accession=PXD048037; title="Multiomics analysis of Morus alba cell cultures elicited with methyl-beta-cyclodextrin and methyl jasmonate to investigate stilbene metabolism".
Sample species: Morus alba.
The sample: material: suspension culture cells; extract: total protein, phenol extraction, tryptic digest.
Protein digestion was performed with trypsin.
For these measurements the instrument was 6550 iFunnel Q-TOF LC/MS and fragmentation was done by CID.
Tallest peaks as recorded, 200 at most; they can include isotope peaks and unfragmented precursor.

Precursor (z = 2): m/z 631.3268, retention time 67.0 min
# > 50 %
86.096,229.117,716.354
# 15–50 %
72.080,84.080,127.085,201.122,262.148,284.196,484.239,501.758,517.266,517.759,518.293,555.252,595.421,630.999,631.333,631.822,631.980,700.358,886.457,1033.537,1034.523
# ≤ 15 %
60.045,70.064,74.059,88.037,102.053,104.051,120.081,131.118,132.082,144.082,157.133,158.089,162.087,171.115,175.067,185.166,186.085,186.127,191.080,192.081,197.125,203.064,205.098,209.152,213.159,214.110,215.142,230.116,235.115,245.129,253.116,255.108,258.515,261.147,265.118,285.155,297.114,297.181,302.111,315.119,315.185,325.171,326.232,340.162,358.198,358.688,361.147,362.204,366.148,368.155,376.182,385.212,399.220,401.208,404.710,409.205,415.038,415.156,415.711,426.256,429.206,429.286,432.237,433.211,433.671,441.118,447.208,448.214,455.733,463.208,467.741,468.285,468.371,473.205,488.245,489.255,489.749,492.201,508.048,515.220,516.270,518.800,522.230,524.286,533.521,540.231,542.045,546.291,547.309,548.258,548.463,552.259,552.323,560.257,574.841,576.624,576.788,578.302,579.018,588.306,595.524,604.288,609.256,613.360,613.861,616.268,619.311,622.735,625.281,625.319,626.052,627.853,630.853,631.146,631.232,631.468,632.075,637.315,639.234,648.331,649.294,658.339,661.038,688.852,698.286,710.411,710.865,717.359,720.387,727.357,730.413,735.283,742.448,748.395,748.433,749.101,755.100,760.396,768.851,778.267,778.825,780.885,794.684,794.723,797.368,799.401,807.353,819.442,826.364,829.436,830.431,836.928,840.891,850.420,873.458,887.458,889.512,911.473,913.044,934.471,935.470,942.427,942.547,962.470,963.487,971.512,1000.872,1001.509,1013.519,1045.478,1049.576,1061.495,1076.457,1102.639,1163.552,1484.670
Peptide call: VEFGLPDLESR
P(correct): 0.99
Runners-up: none
Elemental formula: C56H88N14O19; Calculated monoisotopic mass: 1260.6350 Da; Backbone bonds with an ion: 6 of 10; Protein match: 26S protease regulatory subunit 7 (L484_017980, W9R261); Residues the ladder does not order: V1-E2, D7-E9, S10-R11
Marked peaks: 60.05 is imm. S | 70.06 is imm. P | 72.08 is imm. V | 86.10 is imm. L/I | 102.05 is imm. E | 120.08 is imm. F | 158.09 is y1-NH3 | 201.12 is a2 | 229.12 is b2 | 245.13 is y2-NH3 | 262.15 is y2 | 358.69 is y6++ | 376.18 is b3 | 433.21 is b4 | 517.27 is y9++ | 518.29 is a5 | 546.29 is b5 | 619.31 is y5 | 625.32 is b6-H2O | 716.35 is y6 | 717.36 is y6 M+1 | 829.44 is y7 | 886.46 is y8 | 887.46 is y8 M+1 | 1033.54 is y9